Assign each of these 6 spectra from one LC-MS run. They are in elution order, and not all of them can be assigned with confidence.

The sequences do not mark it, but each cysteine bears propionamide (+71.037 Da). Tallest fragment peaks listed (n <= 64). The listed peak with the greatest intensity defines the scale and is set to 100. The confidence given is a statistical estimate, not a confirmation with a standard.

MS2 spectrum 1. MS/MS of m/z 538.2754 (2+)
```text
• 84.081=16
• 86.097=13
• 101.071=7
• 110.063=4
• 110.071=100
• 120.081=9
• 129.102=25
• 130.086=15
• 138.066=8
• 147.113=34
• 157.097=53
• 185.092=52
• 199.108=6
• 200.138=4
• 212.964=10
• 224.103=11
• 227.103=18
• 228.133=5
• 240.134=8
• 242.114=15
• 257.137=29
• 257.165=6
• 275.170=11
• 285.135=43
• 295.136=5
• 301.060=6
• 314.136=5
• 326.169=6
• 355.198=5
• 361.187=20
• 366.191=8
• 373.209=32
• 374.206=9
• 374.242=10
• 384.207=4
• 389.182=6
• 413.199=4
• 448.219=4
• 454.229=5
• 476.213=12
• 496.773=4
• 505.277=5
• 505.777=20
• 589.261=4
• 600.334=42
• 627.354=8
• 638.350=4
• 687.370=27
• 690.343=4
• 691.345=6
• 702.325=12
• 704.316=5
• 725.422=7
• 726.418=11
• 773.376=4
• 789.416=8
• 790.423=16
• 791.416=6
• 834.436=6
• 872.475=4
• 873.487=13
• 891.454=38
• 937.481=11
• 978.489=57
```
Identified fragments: 84.081 imm(K-NH3) | 101.071 imm(Q) | 120.081 imm(F) | 129.102 y1-H2O+ | 130.086 y1-NH3+ | 147.113 y1+ | 157.097 a2+ | 185.092 b2+ | 199.108 internal PE-CO | 200.138 internal VQ-CO | 224.103 b3-H2O+ | 227.103 internal PE | 228.133 internal VQ | 242.114 b3+ | 275.170 y2+ | 314.136 internal SPE | 326.169 internal PEV | 361.187 a4+ | 374.242 y3+ | 389.182 b4+ | 448.219 a5+ | 454.229 internal PEVQ | 476.213 b5+ | 600.334 y5+ | 687.370 y6+ | 834.436 y7+ | 891.454 y8+ | 978.489 y9+
Assignment: PSGFSPEVQK
Probability: 0.99

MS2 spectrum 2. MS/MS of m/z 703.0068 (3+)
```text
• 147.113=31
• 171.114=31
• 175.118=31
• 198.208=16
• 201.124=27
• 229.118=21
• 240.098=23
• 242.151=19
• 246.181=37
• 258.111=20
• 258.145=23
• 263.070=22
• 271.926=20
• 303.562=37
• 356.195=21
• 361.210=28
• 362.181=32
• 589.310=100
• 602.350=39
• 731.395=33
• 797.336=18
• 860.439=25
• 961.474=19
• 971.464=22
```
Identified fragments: 147.113 y1+ | 171.114 b2+ | 240.098 internal EAG-H2O | 242.151 internal AGL | 246.181 y2+ | 258.111 internal EAG | 258.145 b3+ | 361.210 y3+ | 602.350 y6+ | 731.395 y7+ | 860.439 y8+ | 971.464 y9-NH3+
Assignment: AVSSLQQETCQEEAGLDVK at M+1
Probability: 0.90

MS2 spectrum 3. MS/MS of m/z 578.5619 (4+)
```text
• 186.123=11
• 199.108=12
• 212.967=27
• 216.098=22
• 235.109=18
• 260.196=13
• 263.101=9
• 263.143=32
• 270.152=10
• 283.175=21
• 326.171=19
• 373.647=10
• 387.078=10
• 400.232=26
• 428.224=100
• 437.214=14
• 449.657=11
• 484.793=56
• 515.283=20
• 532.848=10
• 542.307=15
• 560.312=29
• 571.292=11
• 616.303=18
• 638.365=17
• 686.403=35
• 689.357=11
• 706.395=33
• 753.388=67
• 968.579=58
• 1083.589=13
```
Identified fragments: 186.123 internal GK | 216.098 internal SQ | 235.109 internal FS | 260.196 y2+ | 263.101 internal DF | 263.143 b5++ | 270.152 b2+ | 283.175 internal PGK | 326.171 internal PID | 400.232 a4+ | 428.224 b4+ | 484.793 y9++ | 542.307 y10++ | 638.365 b6+ | 686.403 y6+ | 706.395 y13++ | 753.388 b7+ | 968.579 y9+ | 1083.589 y10+
Assignment: RP[+15.9949]SAPIDFSQIDPGKPESILK
Probability: 0.70

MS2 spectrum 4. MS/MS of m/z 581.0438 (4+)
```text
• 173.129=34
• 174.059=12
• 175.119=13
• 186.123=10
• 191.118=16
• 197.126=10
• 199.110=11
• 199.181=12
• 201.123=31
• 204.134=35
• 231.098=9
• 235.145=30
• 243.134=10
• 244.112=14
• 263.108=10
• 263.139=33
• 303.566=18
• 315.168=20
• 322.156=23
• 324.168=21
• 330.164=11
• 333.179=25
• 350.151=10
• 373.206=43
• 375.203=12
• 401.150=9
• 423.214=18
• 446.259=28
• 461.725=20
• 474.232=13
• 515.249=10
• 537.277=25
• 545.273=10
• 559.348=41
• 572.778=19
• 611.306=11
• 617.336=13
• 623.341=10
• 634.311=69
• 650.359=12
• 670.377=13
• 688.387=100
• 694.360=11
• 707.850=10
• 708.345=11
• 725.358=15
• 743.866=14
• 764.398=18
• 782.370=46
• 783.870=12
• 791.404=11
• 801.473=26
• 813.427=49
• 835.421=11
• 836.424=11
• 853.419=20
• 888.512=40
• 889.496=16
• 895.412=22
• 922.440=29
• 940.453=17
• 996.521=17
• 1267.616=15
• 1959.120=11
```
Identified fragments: 235.145 a2+ | 263.139 b2+ | 373.206 y3+ | 401.150 internal PCE | 423.214 y10+++ | 474.232 internal PTGFA | 545.273 internal PTGFAA | 617.336 b6+ | 623.341 y5+ | 634.311 y10++ | 707.850 y11++ | 764.398 b7+ | 835.421 b8+ | 836.424 b8+ iso1 | 922.440 y16-H2O++ | 996.521 y8+ | 1267.616 y10+
Assignment: VYVPTGFAAFPCELMHLPEK at M+1
Probability: 0.90

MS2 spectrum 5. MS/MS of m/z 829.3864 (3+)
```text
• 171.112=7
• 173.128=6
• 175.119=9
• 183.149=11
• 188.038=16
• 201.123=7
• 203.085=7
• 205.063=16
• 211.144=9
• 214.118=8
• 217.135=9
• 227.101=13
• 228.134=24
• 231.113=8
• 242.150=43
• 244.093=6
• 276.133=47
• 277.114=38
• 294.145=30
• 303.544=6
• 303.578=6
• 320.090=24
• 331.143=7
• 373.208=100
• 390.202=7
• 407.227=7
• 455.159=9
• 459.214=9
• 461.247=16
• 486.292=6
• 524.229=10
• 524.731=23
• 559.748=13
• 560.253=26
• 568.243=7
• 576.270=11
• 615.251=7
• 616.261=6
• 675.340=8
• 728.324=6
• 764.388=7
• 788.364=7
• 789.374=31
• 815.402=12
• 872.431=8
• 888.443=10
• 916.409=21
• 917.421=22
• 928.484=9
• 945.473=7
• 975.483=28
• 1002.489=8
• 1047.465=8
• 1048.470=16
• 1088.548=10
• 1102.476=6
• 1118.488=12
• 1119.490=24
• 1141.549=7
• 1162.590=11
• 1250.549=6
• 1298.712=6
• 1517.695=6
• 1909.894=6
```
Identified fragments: 205.063 b2+ | 320.090 b3+ | 373.208 y3+ | 486.292 y4+ | 764.388 y13++ | 815.402 y7+ | 872.431 y15++ | 928.484 y8+ | 1002.489 y17++ | 1048.470 b18-H2O++ | 1141.549 y19++ | 1162.590 y10+
Assignment: GM[+15.9949]DYLFSQ[+0.9840]HDLSFLDDVIPEK
Probability: 0.90

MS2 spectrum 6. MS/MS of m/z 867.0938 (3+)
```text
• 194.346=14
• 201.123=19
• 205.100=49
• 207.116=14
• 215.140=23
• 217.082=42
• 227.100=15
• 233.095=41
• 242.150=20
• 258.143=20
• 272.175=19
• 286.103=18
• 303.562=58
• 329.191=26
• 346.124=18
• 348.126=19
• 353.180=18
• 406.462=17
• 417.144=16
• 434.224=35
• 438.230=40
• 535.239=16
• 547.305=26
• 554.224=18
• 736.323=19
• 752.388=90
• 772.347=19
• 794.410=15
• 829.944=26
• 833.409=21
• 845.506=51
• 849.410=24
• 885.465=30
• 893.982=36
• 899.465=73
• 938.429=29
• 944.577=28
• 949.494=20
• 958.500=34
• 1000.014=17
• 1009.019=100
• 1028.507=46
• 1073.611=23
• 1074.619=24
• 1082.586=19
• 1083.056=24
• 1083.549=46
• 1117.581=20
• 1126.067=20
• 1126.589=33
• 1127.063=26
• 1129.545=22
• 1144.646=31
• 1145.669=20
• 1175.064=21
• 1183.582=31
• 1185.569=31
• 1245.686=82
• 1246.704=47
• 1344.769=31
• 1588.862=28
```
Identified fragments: 201.123 internal VT | 205.100 a2+ | 217.082 internal TD | 233.095 b2+ | 258.143 y2-H2O+ | 348.126 b3+ | 417.144 b4-H2O+ | 434.224 y4+ | 547.305 y5+ | 829.944 y16++ | 845.506 y8+ | 885.465 y17-NH3++ | 893.982 y17++ | 944.577 y9+ | 949.494 y18-H2O++ | 958.500 y18++ | 1000.014 y19-H2O++ | 1009.019 y19++ | 1073.611 y10+ | 1074.619 y10+ iso1 | 1126.067 y21++ | 1144.646 y11+ | 1175.064 y22-NH3++ | 1183.582 y22++ | 1245.686 y12+ | 1344.769 y13+
Assignment: MTDSFTEQADQVTAEVGKLLGTEK at M+1
Probability: 0.99

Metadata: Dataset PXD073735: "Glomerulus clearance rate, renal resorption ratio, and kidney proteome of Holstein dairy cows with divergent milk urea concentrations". Derived from Bos taurus. Sample details: strain: German Holstein; material: kidney cortex and medulla; medium: total mixed ration, 15% crude protein. The proteins were cleaved with trypsin. Which instrument? Q Exactive HF.